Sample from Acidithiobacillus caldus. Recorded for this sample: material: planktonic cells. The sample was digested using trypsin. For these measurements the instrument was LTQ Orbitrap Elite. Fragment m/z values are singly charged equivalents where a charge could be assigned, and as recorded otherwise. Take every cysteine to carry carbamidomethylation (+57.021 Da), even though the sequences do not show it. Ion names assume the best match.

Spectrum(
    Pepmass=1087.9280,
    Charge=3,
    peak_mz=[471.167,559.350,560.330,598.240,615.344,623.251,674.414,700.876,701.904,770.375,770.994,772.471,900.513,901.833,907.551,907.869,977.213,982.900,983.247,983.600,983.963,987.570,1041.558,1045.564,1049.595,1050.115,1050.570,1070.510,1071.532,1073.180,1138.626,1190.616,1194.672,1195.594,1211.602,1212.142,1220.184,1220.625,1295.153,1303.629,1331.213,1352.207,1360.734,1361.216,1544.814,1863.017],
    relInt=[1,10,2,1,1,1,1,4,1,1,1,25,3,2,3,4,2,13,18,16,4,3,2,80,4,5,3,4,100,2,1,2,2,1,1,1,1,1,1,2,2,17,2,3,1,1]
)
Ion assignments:
  559.350 y5+
  900.513 y8+ +PED
  700.876 y13++
  1220.184 y22++
  1360.734 y25++ +PAI
  1049.595 b10+
  1352.207 b25++
  1211.602 y22-NH3++
  1361.216 y25++ 13C
Call: SIDLLPAIPEDRLVISESGIRSPEDVATLR (confidence 0.60) or something unlisted (confidence 0.40)
Observed mass: 3260.762 Da